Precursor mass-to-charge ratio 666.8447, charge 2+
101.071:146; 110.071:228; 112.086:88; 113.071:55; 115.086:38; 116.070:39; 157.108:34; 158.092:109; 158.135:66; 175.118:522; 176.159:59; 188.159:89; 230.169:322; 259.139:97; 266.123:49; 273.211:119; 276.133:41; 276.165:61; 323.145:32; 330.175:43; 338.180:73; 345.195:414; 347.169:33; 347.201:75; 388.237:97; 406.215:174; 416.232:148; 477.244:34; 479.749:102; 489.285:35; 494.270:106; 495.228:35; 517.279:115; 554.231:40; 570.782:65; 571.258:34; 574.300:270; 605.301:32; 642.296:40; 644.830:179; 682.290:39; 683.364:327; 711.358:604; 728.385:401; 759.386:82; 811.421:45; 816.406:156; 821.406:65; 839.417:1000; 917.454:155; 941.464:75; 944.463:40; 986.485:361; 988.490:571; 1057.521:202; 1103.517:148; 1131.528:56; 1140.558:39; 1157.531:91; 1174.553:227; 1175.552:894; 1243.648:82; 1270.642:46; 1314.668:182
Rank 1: [TMT6plex]-DATGHQFATR
Assignment confidence: almost certain
Modifications: a TMT 6/10/11-plex tag on the N-terminus
Chemical formula: C54[13C]4H90N17[15N]O18
Mass error: -2.7 ppm
Matched intensity: 67%
Bond coverage: 9 of 9
Protein: 40S ribosomal protein S4 (NEMVEDRAFT_v1g173646, A7SRV8)
Protein positions: 212-221
Protein's organism: Nematostella vectensis
Order not shown by the fragments: none
Ions assigned:
101.071:146 immonium Q; 110.071:228 immonium H; 112.086:88 immonium R-NH3; 113.071:55 unknown; 115.086:38 unknown; 116.070:39 unknown; 157.108:34 y1-H2O; 158.092:109 y1-NH3; 158.135:66 unknown; 175.118:522 y1; 176.159:59 unknown; 188.159:89 unknown; 230.169:322 tag ion; 259.139:97 y2-NH3; 266.123:49 HQ internal; 273.211:119 unknown; 276.133:41 QF internal; 276.165:61 y2; 323.145:32 GHQ internal; 330.175:43 y3-NH3; 338.180:73 unknown; 345.195:414 b1; 347.169:33 QFA internal; 347.201:75 y3; 388.237:97 a2; 406.215:174 unknown; 416.232:148 b2; 477.244:34 y4-NH3; 479.749:102 unknown; 489.285:35 a3; 494.270:106 y4; 495.228:35 unknown; 517.279:115 b3; 554.231:40 unknown; 570.782:65 b9-H2O^2+; 571.258:34 unknown; 574.300:270 b4; 605.301:32 y5-NH3; 642.296:40 unknown; 644.830:179 unknown; 682.290:39 unknown; 683.364:327 a5; 711.358:604 b5; 728.385:401 unknown; 759.386:82 y6; 811.421:45 a6; 816.406:156 y7; 821.406:65 b6-H2O; 839.417:1000 b6; 917.454:155 y8; 941.464:75 unknown; 944.463:40 unknown; 986.485:361 b7; 988.490:571 y9; 1057.521:202 b8; 1103.517:148 unknown; 1131.528:56 unknown; 1140.558:39 b9-H2O; 1157.531:91 unknown; 1174.553:227 unknown; 1175.552:894 unknown; 1243.648:82 unknown; 1270.642:46 unknown; 1314.668:182 unknown

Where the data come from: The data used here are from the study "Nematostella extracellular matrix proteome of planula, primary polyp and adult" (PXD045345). Sample organism: Nematostella vectensis. Sample conditions: material: decellularized mesoglea (extracellular matrix). Enzyme used for proteolysis: trypsin. Acquisition instrument: Q Exactive.